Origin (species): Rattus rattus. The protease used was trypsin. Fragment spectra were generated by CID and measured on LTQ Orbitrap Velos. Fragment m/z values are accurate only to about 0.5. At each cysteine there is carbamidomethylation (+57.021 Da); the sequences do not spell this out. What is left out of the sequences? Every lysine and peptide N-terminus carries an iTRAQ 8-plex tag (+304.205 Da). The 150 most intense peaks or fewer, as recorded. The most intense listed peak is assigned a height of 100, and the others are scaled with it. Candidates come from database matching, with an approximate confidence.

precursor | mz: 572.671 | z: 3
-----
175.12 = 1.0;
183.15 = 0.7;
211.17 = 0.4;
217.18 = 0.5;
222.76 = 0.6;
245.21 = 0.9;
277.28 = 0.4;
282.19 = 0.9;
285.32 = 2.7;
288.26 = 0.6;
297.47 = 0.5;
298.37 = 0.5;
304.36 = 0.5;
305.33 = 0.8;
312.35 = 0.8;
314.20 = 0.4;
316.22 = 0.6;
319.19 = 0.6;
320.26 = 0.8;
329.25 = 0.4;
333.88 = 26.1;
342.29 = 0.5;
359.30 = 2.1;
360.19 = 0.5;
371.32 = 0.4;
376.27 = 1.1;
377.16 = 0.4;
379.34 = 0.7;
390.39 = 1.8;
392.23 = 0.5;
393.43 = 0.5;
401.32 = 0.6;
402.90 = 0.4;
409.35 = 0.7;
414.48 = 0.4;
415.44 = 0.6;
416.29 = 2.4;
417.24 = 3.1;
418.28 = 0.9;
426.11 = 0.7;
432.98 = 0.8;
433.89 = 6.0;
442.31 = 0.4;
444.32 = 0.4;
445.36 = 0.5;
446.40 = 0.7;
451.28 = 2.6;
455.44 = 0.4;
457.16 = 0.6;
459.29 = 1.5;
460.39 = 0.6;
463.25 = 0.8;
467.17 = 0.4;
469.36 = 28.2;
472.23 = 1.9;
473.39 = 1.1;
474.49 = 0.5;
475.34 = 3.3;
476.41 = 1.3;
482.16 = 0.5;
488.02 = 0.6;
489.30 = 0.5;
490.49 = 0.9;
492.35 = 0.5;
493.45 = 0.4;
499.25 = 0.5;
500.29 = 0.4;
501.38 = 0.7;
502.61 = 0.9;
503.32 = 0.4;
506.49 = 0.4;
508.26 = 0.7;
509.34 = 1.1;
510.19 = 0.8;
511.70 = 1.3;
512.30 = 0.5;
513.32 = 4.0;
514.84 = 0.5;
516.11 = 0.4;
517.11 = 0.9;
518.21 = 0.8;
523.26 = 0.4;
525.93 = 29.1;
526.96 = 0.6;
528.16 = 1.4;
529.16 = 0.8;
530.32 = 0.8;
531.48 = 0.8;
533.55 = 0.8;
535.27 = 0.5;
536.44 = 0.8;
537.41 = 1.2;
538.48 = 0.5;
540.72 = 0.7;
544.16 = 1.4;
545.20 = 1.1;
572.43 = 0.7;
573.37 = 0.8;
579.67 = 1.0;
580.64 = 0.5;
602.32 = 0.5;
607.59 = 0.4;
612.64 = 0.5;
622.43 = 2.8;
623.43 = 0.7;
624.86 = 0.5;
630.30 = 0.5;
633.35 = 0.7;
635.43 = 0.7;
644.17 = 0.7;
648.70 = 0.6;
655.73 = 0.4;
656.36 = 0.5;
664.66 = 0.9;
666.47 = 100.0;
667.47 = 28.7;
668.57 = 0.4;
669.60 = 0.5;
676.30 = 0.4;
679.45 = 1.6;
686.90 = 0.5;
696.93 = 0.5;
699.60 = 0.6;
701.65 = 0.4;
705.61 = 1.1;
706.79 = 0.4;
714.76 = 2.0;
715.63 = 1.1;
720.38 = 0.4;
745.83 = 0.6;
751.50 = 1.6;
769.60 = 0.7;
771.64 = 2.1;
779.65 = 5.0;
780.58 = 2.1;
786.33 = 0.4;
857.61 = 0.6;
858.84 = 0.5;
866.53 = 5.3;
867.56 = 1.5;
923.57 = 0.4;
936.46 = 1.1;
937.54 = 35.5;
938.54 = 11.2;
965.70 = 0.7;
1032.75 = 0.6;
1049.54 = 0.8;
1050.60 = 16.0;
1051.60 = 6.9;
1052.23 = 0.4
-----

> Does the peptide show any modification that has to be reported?
No, there is none to report.

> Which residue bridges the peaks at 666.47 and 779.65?
Measured gap 113.18 versus residue mass 113.08: a match to leucine or isoleucine (L/I).

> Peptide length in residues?
A total of 13 residues.

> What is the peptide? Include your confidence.
GLFEDALPPIALR
ID confidence: almost certain

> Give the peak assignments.
m/z 285.32: y5(2+)
m/z 333.88: y6(2+)
m/z 359.30: y3
m/z 360.19: y3 iso1
m/z 433.89: b5(2+)
m/z 469.36: b6(2+)
m/z 475.34: b2
m/z 476.41: b2 iso1
m/z 525.93: b7(2+)
m/z 622.43: b3
m/z 623.43: b3 iso1
m/z 666.47: y6
m/z 667.47: y6 iso1
m/z 771.64: b12(2+)
m/z 779.65: y7
m/z 780.58: y7 iso1
m/z 866.53: b5
m/z 867.56: b5 iso1
m/z 937.54: b6
m/z 938.54: b6 iso1
m/z 1050.60: b7
m/z 1051.60: b7 iso1

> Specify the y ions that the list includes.
y3, y5, y6 and y7.

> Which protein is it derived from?
Serine/threonine kinase 19 (AABR07044389.1, A0A8I6AJX3, Rattus norvegicus), residues 50 to 62 (not unique: other genes encoding it, 2).

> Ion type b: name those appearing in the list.
b2, b3, b5, b6, b7 and b12.

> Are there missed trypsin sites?
Count: 0.